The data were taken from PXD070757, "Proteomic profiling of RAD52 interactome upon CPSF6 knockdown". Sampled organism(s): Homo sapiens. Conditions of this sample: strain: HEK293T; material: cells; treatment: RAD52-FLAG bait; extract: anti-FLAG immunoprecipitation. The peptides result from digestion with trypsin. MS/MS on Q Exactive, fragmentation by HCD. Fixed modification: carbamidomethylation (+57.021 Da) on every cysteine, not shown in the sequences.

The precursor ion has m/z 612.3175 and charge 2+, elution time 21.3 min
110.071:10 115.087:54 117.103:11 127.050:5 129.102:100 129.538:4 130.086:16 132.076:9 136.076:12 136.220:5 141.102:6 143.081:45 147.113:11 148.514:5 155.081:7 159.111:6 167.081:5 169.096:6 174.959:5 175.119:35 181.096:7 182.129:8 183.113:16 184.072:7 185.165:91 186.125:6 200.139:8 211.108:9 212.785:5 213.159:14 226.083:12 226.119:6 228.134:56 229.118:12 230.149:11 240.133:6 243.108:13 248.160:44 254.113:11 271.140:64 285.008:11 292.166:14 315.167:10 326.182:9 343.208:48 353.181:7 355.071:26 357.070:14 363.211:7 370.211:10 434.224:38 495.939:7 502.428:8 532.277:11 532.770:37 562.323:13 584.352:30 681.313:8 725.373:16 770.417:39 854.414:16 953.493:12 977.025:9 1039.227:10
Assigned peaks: y_1 147.113, y_2 248.160, y_4 434.224, y_5 562.323, y_8 953.493, b_1 143.081, b_2 271.140, b_3 370.211, y_1-H2O 129.102, y_1-NH3 130.086, y_2-H2O 230.149, y_9-H2O²⁺ 532.277, y_9-NH3²⁺ 532.770, b_2-NH3 254.113, b_3-NH3 353.181, a_1 115.087, internal KGE 315.167, imm Y 136.076
Best candidate: [Carbamyl]-VQVEYKGETK, probable, 85% or anything else, outside chance, 15%
Error: +0.9 ppm
Explained intensity: 43%
Bonds covered: 7 of 9
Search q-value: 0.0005
Precursor neutral mass: 1222.620 Da
Order not shown by the fragments: E4-Y5, G7-E8